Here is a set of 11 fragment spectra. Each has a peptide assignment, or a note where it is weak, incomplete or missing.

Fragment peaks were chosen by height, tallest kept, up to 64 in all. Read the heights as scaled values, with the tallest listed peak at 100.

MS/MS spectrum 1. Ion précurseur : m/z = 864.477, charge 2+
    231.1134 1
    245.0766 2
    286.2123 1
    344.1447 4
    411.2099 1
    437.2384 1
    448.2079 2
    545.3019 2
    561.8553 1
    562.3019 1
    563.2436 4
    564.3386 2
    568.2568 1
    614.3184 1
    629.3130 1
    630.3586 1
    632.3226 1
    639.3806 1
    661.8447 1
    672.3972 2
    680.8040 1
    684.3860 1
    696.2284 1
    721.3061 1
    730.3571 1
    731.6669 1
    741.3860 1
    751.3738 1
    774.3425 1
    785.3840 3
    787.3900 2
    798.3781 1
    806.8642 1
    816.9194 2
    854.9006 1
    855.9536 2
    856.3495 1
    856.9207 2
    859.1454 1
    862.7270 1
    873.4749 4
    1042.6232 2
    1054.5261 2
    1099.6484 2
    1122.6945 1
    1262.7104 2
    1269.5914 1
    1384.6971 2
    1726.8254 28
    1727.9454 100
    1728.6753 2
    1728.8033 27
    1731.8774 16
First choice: THINYGVK[hydroxyisobutyryl]GDVAVIR - 40%
Peak labels:
1727.9454 → parent
785.3840 → b7
1042.6232 → y9
855.9536 → parent-17(2+)
1262.7104 → y11
1099.6484 → y10
672.3972 → y6
629.3130 → b5

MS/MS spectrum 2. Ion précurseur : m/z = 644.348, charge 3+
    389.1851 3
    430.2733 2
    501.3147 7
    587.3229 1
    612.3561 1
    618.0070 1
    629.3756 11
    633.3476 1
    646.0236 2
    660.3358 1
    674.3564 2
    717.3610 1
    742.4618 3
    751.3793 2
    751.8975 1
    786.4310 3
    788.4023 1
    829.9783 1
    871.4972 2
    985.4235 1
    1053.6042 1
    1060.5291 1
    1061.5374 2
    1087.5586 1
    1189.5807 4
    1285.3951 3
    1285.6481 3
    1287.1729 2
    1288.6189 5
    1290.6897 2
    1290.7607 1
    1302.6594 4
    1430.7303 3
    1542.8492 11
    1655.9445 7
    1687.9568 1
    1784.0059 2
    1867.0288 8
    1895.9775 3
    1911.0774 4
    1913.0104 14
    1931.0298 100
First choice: M[Oxidation]QLAK[hydroxyisobutyryl]KEEELQAALAR - 75%; alternatively M[Oxidation]QLAKK[hydroxyisobutyryl]EEELQAALAR - 10%
The fragments leave the site open.
Peak labels (first sequence):
1931.0298 → parent
629.3756 → y6
1542.8492 → y13
501.3147 → y5
1655.9445 → y14
1189.5807 → b9
1302.6594 → b10
389.1851 → b3
1430.7303 → b11
742.4618 → y7
1285.6481 → b10-17
1784.0059 → y15
871.4972 → y8
751.3793 → b12(2+)
674.3564 → b5
430.2733 → y4
1060.5291 → b8
612.3561 → y6-17

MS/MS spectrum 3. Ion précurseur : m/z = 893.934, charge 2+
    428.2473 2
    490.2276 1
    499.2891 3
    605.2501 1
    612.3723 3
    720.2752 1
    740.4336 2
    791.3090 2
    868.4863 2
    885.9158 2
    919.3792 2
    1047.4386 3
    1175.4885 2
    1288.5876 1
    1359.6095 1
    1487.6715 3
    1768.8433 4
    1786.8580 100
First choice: K[Carboxymethyl]IQALQQQADDAEDR - 70%
Peak labels:
1786.8580 → parent
612.3723 → b5
1047.4386 → y9
499.2891 → b4
1487.6715 → y13
1175.4885 → y10
428.2473 → b3
919.3792 → y8
791.3090 → y7
740.4336 → b6
868.4863 → b7
490.2276 → y4
1359.6095 → y12
720.2752 → y6
605.2501 → y5
1288.5876 → y11

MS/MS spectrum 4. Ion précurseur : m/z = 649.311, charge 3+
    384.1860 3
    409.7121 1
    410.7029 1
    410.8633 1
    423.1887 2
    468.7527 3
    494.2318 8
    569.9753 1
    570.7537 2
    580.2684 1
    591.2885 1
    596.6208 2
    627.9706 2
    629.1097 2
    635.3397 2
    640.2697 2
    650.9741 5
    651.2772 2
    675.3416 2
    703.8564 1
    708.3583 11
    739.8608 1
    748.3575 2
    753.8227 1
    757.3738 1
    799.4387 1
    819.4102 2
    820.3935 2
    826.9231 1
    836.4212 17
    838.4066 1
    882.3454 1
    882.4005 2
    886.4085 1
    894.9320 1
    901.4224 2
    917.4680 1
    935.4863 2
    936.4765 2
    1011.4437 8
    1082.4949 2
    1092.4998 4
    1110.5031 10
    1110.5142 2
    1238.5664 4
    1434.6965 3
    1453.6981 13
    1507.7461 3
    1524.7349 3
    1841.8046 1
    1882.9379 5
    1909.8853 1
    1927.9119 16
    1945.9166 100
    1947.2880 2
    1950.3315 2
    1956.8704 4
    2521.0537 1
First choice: GHSLSDGLDEVQK[hydroxyisobutyryl]AEM[Oxidation]K - 90%
From protein: Metaxin-2 (Mtx2, O88441); Position in protein: 96-112
Peak labels:
1945.9166 → parent
836.4212 → y6
708.3583 → y5
1110.5031 → b11
1011.4437 → b10
494.2318 → y4
1238.5664 → b12
1092.4998 → b11-18
384.1860 → b8(2+)
1434.6965 → b13-18
423.1887 → y3
935.4863 → y7
882.4005 → b9
675.3416 → y11(2+)
917.4680 → y7-18
409.7121 → y6-18(2+)

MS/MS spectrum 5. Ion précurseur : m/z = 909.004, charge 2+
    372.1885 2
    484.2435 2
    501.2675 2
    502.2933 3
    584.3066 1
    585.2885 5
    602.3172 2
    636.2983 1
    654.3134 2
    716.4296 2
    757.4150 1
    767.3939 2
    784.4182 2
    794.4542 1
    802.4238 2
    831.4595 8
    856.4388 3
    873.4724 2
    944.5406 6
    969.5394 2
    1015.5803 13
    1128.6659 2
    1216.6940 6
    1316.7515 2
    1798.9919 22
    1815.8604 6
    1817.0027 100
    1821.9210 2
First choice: QTGK[hydroxyisobutyryl]TSIAIDTIINQK - 90%
From protein: ATP synthase F(1) complex subunit alpha, mitochondrial (Atp5f1a, Q03265); Position in protein: 215-230
Peak labels:
1817.0027 → parent
1015.5803 → y9
831.4595 → y7
944.5406 → y8
585.2885 → b5-17
502.2933 → y4
856.4388 → b8-17
501.2675 → b4
1128.6659 → y10
784.4182 → b7-18
602.3172 → b5
802.4238 → b7
873.4724 → b8
372.1885 → y3-17
1316.7515 → y12
969.5394 → b9-17
484.2435 → b4-17
716.4296 → y6
794.4542 → y14(2+)
584.3066 → b5-18

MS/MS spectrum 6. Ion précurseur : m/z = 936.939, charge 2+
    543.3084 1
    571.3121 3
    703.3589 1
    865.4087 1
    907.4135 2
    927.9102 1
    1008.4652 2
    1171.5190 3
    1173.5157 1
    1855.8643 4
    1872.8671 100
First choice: K[hydroxyisobutyryl]GADIMYTGTLDC[Carbamidomethyl]WR - 40%
Peak labels:
1872.8671 → parent
571.3121 → b5
1171.5190 → y9
1008.4652 → y8
907.4135 → y7
865.4087 → b7

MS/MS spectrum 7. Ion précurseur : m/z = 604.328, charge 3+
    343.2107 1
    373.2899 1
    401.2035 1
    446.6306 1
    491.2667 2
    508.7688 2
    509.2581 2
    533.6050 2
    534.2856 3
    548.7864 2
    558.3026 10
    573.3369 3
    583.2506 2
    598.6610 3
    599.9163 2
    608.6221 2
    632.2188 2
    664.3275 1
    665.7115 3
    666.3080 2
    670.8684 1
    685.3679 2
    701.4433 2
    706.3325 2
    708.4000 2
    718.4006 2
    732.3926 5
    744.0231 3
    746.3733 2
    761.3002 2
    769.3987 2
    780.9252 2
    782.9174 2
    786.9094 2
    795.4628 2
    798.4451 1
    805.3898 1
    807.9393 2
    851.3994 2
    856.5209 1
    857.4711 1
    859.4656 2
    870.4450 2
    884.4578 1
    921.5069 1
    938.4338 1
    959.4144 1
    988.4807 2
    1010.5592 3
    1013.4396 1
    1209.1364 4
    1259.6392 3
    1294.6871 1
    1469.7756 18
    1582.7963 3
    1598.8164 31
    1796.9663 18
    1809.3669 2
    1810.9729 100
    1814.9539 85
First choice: VIEPLKDFHK[hydroxyisobutyryl]DEVR - 35%
Peak labels:
1810.9729 → parent
1598.8164 → y12
1469.7756 → y11
732.3926 → y5
1259.6392 → y9
795.4628 → b7
769.3987 → b12(2+)

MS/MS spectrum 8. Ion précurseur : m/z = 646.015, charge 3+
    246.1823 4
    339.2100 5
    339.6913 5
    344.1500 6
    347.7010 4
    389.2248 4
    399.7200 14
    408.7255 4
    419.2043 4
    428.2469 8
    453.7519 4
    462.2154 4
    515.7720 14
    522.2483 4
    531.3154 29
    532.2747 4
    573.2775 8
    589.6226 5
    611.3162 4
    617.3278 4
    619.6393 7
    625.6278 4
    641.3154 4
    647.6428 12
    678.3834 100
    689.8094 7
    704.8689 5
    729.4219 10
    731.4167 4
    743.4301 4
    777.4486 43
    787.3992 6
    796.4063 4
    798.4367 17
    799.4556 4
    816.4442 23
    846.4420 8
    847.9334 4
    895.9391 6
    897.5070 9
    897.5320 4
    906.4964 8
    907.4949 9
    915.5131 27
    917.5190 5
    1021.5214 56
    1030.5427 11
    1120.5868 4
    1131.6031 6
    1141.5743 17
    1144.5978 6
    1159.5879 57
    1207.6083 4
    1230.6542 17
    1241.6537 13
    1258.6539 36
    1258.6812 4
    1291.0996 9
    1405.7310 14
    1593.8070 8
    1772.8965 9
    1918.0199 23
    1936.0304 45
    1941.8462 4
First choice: KIDASK[hydroxyisobutyryl]SVDEVFGEVVK - 90%
From protein: UMP-CMP kinase (Cmpk1, Q9DBP5); Position in protein: 174-190
Peak labels:
678.3834 → y6
1159.5879 → b10
1021.5214 → y9
1936.0304 → parent
777.4486 → y7
1258.6539 → b11
531.3154 → y5
915.5131 → b8
816.4442 → b7
1141.5743 → b10-18
1230.6542 → a11
798.4367 → b7-18
399.7200 → b7-18(2+)
1405.7310 → b12
515.7720 → b9(2+)
1030.5427 → b9
729.4219 → b6
897.5070 → b8-18
1772.8965 → b16-17
907.4949 → y8 M+1
906.4964 → y8
428.2469 → b4
895.9391 → y16-17(2+)
787.3992 → b14-18(2+)
339.6913 → y6(2+)
408.7255 → b7(2+)
389.2248 → y7(2+)
246.1823 → y2
453.7519 → y8(2+)
1207.6083 → y11
1120.5868 → y10
847.9334 → y15(2+)
796.4063 → b14(2+)

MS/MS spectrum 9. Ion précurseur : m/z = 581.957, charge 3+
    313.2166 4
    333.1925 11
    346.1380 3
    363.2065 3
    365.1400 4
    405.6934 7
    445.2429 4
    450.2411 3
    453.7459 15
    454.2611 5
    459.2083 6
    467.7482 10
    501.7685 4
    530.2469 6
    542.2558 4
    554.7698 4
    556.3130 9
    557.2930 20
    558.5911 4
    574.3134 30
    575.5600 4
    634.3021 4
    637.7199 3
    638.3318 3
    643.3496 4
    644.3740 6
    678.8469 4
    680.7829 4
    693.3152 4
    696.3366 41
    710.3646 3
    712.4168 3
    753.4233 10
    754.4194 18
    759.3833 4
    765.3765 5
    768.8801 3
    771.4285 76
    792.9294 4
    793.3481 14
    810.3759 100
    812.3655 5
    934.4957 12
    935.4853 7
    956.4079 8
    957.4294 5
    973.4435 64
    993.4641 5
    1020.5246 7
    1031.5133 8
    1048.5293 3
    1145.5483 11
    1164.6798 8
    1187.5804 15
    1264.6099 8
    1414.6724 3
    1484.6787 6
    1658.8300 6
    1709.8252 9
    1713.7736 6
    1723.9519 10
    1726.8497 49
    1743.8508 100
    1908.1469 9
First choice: KIADEK[hydroxyisobutyryl]YNDTFWK - 90%
From protein: Endoplasmin (Hsp90b1, P08113); Position in protein: 474-486
Peak labels:
810.3759 → y6
1743.8508 → parent
771.4285 → b6
973.4435 → y7
696.3366 → y5
557.2930 → b5
1187.5804 → y8
793.3481 → y6-17
934.4957 → b7
1145.5483 → b9-18
333.1925 → y2
753.4233 → b6-18
467.7482 → b7(2+)
1264.6099 → b10
1031.5133 → b8-17
956.4079 → y7-17
405.6934 → y6(2+)
530.2469 → ADEK[hydroxyisobutyryl] internal
459.2083 → DEK[hydroxyisobutyryl] internal
1484.6787 → y11-18
1048.5293 → b8

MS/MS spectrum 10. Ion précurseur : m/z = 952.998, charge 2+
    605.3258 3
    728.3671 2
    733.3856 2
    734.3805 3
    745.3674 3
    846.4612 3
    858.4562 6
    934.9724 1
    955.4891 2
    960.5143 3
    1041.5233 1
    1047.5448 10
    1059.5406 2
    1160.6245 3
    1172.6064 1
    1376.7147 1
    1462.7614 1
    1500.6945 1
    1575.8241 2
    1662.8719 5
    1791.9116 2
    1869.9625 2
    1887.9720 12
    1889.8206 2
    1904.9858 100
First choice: IESLSSQLSNLQK[hydroxyisobutyryl]ESR - 90%
From protein: Lamin-B1 (Lmnb1, P14733); Position in protein: 301-316
Peak labels:
1904.9858 → parent
1047.5448 → y8
858.4562 → b8
1662.8719 → y14
1160.6245 → y9
960.5143 → y7
745.3674 → b7
605.3258 → y4
846.4612 → y6
1575.8241 → y13
733.3856 → y5
1059.5406 → b10
1791.9116 → y15
1041.5233 → b10-18
1172.6064 → b11
1462.7614 → y12

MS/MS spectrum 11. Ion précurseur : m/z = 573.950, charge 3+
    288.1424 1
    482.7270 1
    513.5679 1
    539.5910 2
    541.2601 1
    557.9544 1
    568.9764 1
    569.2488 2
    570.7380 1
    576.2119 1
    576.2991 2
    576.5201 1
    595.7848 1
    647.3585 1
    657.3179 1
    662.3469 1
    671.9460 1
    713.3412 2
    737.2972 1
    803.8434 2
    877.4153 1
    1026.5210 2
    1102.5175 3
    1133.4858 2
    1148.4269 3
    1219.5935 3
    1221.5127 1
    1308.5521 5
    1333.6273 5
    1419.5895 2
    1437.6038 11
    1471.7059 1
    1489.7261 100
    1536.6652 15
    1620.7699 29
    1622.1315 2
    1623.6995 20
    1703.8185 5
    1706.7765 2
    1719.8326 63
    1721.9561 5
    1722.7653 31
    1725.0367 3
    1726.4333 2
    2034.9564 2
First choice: VMGVNHEK[hydroxyisobutyryl]YDNSLK - 40%
Peak labels:
1489.7261 → y12
1719.8326 → parent
1620.7699 → y13
1333.6273 → y10
1219.5935 → y9
576.2991 → y5
482.7270 → b8-17(2+)
1471.7059 → y12-18

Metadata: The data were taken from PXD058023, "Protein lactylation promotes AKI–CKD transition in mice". Source species: Mus musculus. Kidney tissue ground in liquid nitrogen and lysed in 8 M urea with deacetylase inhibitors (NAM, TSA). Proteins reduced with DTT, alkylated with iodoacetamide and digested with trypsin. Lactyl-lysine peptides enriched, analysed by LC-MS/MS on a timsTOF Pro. The proteins underwent trypsin digestion. The measurements were made on timsTOF Pro. The software merged each recognised isotope cluster into one peak at charge 1.